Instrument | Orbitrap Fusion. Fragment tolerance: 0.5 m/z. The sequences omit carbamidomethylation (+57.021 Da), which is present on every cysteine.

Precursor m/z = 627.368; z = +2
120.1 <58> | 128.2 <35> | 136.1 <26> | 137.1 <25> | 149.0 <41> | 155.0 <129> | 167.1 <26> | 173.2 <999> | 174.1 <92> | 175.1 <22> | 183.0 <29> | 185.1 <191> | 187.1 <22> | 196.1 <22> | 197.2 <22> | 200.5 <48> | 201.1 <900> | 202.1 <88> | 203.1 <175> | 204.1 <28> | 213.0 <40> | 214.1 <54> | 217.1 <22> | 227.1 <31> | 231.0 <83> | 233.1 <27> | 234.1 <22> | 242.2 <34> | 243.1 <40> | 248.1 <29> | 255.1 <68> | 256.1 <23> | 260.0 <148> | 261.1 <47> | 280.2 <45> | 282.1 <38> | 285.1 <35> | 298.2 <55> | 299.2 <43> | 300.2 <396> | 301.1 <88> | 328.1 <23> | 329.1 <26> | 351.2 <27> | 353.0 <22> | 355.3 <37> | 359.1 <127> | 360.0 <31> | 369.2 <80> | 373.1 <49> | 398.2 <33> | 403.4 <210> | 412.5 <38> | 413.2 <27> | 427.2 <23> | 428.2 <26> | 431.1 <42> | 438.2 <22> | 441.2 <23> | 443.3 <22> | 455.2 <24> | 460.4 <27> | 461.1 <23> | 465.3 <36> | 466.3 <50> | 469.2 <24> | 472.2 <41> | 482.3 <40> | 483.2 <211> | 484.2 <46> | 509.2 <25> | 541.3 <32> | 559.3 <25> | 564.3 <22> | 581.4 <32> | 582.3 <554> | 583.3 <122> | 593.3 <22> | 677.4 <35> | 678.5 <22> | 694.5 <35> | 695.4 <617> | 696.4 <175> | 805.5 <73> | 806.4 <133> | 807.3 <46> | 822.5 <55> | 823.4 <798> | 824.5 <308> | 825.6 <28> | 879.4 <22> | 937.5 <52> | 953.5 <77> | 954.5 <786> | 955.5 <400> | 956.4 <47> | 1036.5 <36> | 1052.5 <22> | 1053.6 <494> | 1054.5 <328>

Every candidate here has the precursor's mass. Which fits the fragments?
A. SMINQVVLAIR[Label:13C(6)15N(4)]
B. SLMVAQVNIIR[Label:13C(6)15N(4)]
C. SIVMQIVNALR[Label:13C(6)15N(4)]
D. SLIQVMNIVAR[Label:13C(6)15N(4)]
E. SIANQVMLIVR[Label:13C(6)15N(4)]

C; SIVMQIVNALR[Label:13C(6)15N(4)]. Series b and y, matched ions: 6 for A, 8 for B, 15 for C, 7 for D and 3 for E.

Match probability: 0.99
Ions assigned:
mz,ion
167.1,y1-H2O
173.2,a2
183.0,b2-H2O
185.1,y1
201.1,b2
280.2,y2-H2O
282.1,b3-H2O
298.2,y2
300.2,b3
351.2,y3-H2O
369.2,y3
431.1,b4
465.3,y4-H2O
466.3,y4-NH3
483.2,y4
484.2,y4 iso1
541.3,b5-H2O
559.3,b5
582.3,y5
583.3,y5 iso1
695.4,y6
696.4,y6 iso1
806.4,y7-NH3
807.3,y7-NH3 iso1
823.4,y7
824.5,y7 iso1
937.5,y8-NH3
954.5,y8
955.5,y8 iso1
1036.5,y9-NH3
1052.5,b10-NH3
1053.6,y9
1054.5,y9 iso1